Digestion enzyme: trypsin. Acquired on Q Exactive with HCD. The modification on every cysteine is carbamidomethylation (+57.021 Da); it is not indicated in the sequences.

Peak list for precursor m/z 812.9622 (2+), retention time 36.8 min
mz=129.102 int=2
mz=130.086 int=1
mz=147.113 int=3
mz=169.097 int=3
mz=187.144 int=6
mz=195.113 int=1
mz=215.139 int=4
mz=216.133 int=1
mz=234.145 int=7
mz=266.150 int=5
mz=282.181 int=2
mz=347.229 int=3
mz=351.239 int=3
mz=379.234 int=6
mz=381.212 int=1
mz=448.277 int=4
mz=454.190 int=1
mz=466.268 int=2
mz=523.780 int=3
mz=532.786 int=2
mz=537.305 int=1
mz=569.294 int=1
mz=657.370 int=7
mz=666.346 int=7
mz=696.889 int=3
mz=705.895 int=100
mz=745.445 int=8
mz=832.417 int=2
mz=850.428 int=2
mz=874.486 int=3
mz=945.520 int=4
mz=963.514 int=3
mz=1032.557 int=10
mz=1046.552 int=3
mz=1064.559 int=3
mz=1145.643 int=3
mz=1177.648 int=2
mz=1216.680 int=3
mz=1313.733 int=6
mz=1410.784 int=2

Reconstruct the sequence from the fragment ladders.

Given a precursor m/z of 812.9622 and a charge of 2+, the neutral mass equals 1623.910 Da.

y ladder (C-terminus first), start = water + proton (19.018):
y1 147.113: +128.095 = K
y2 234.145: +87.032 = S
y3 347.229: +113.084 = L/I
y4 448.277: +101.048 = T
y 745.445: +297.168 = a gap, left open
y 874.486: +129.041 = E
y 945.520: +71.034 = A
y 1032.557: +87.037 = S
y 1145.643: +113.086 = L/I
y 1216.680: +71.037 = A
y 1313.733: +97.053 = P
y 1410.784: +97.051 = P
How far from the last y ion to MH+? 214.13 = a gap (could be L/I + T, in either order)

For the b series, read from the N-terminus and start from a proton (1.007):
b2 215.139: +214.132 = a gap (could be L/I + T, in either order)
b 1064.559: +849.420 = a gap, left open
b 1177.648: +113.089 = L/I

Across the two ladders, b 1064.559 to the complement of y 745.445: 184.08 = a gap (could be P + S, in either order)

Reading, N- to C-terminus: [214.132]PPALSAE[184.08]LTLSK (unresolved stretches are given as masses). Leu and Ile weigh the same, so both are written L.

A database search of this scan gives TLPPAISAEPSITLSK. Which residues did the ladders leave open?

- TL: calculated 214.132, observed 214.132
- PS: calculated 184.085, observed 184.08
Its calculated mass is 1623.908 Da, and the precursor gives 1623.910.

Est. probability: 0.99
Fragment assignments: y(1)-H2O (129.102) | y(1)-NH3 (130.086) | y(1) (147.113) | int. PA (169.097) | a(2) (187.144) | int. PP (195.113) | b(2) (215.139) | y(2)-H2O (216.133) | y(2) (234.145) | int. PPA (266.150) | int. PAI (282.181) | y(3) (347.229) | int. LPPA (379.234) | y(4) (448.277) | int. PPAIS (466.268) | int. PPAISA (537.305) | int. PAISAE (569.294) | y(13)(2+) (657.370) | y(14)-H2O(2+) (696.889) | y(14)(2+) (705.895) | y(7) (745.445) | y(8) (874.486) | y(9) (945.520) | y(10) (1032.557) | b(11)-H2O (1046.552) | b(11) (1064.559) | y(11) (1145.643) | b(12) (1177.648) | y(12) (1216.680) | y(13) (1313.733) | y(14) (1410.784)